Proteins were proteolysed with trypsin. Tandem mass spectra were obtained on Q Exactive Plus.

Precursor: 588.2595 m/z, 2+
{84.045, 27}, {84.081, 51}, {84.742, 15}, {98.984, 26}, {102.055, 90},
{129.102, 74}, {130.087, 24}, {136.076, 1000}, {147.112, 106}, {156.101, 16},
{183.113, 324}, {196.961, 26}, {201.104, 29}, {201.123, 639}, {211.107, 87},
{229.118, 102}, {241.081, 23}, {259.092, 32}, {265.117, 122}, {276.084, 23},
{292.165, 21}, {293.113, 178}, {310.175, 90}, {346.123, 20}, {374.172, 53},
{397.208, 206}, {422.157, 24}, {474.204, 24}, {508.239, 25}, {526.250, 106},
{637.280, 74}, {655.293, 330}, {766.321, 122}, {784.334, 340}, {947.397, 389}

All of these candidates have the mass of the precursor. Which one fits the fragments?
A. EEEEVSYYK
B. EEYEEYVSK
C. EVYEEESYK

Choose C, EVYEEESYK. Series b and y, matched ions: 3 for A, 3 for B and 9 for C.

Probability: 99%
Fragment annotation: 84.045 (imm E-18) | 84.081 (imm K-17) | 102.055 (a1) | 129.102 (y1-18) | 130.087 (y1-17) | 136.076 (imm Y) | 147.112 (y1) | 201.123 (a2) | 211.107 (b2-18) | 229.118 (b2) | 241.081 (EE-18 internal) | 259.092 (EE internal) | 265.117 (YE-28 internal) | 292.165 (y2-18) | 293.113 (YE internal) | 310.175 (y2) | 346.123 (EES internal) | 374.172 (b3-18) | 397.208 (y3) | 422.157 (YEE internal) | 474.204 (y7^2) | 508.239 (y4-18) | 526.250 (y4) | 637.280 (y5-18) | 655.293 (y5) | 766.321 (y6-18) | 784.334 (y6) | 947.397 (y7)